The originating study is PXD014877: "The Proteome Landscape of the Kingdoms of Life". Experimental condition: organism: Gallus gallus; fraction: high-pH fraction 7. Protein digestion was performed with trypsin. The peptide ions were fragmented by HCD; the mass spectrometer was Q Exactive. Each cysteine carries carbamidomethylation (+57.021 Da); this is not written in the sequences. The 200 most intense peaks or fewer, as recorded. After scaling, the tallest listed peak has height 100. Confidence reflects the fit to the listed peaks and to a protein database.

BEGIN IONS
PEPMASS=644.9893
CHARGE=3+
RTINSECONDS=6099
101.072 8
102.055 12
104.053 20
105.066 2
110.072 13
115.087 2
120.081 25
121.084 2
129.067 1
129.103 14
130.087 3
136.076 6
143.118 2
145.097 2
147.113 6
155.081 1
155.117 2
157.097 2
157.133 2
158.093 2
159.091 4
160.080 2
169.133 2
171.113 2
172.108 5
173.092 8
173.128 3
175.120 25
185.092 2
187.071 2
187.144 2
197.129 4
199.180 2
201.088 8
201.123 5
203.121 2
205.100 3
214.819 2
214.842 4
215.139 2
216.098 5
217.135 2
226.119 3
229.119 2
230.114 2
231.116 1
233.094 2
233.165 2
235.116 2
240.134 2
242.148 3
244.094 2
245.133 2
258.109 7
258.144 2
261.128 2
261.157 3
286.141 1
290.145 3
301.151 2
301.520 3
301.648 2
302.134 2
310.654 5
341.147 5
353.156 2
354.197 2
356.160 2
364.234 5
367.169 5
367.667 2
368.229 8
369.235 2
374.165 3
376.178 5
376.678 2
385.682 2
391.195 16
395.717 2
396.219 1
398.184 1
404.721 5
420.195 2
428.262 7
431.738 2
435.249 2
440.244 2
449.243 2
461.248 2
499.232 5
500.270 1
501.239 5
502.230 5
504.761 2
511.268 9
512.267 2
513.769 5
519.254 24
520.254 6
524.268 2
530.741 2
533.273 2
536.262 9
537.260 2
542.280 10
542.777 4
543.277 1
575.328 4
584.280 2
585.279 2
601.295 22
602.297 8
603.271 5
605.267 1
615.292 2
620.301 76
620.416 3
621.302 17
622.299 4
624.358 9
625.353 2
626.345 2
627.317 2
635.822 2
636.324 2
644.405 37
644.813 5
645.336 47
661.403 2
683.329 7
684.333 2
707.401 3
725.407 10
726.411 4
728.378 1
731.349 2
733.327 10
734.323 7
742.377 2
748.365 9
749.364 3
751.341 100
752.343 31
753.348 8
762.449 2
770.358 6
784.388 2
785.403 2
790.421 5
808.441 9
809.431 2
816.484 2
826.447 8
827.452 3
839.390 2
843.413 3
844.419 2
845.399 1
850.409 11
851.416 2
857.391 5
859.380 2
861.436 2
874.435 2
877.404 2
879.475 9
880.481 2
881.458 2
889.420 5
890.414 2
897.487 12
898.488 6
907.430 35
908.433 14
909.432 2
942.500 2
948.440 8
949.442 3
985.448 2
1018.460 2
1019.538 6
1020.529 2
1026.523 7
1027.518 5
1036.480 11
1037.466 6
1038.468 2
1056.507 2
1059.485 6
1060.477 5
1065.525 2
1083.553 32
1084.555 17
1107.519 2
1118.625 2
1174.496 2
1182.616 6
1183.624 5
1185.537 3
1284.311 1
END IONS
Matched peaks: y1 +R (175.120), y2 +D (290.145), y3 +T (391.195), y4 +Q (519.254), y5 +T (620.301), y5 2+ (310.654), y6 +M (751.341), y6 2+ (376.178), y7 +V (850.409), y8 +G (907.430), y9 +E (1036.480), y10 +A (1107.519), b3 +LLH (364.234), b4 +M(+15.99) (511.268), b5 +L (624.358), b6 +T (725.407), b7 +T (826.447), b8 +A (897.487), b8 2+ (449.243), b9 +E (1026.523), b9 2+ (513.769), b10 +G (1083.553), b10 2+ (542.280), b11 +V (1182.616), y1-NH3 (158.093), y3-NH3 (374.165), y4-H2O (501.239), y4-NH3 (502.230), y5-NH3 (603.271), y5-H2O 2+ (301.648), y6-H2O (733.327), y6-H2O 2+ (367.169), y8-H2O (889.420), y9-H2O (1018.460), b6-CH4SO (661.403), b6-H2O 2+ (354.197), b7-CH4SO (762.449), b7-H2O (808.441), b7-H2O 2+ (404.721), b8-H2O (879.475), b8-H2O 2+ (440.244), b9-H2O 2+ (504.761), b10-H2O 2+ (533.273), b11-CH4SO (1118.625), a2 (199.180), internal GV-CO (129.103), internal TA-CO (145.097), internal TA-H2O (155.081), internal GV (157.097), internal TA (173.092), internal EG (187.071), internal LT-CO (187.144), internal LT-H2O (197.129), internal AE (201.088), internal VM-CO (203.121), internal MT-CO (205.100), internal LT (215.139), internal TQ (230.114), internal VM (231.116), internal MT (233.094), internal AEG (258.109), internal M(+15.99)L (261.128), internal EGV (286.141), internal TAE (302.134), internal LHM(+15.99) (398.184), internal HM(+15.99)LT (499.232), imm(Q) (101.072), imm(E) (102.055), imm(M) (104.053), imm(H) (110.072), y6 2+ isotope (376.678), b4 isotope (512.267), y4 isotope (520.254), b10 2+ isotope (542.777), b10 2+ 2nd isotope (543.277), y5 isotope (621.302), b6 isotope (726.411), y6-H2O isotope (734.323), y6 isotope (752.343), y6 2nd isotope (753.348), b7 isotope (827.452), y7 isotope (851.416), b8-H2O isotope (880.481), b8 isotope (898.488), y8 isotope (908.433), y8 2nd isotope (909.432), b9 isotope (1027.518), b10 isotope (1084.555), b11 isotope (1183.624)
Suggested sequence: LLHM(+15.99)LTTAEGVMTQTDR
Chance of being right: 0.99
Mods: oxidation on M4; Elemental formula: C80H137N23O28S2; Calculated monoisotopic mass: 1931.9445 Da; Error: +0.8 ppm; Bond coverage: 14 of 16; Observed mass: 1931.946 Da; Residues the ladder does not order: L1-H3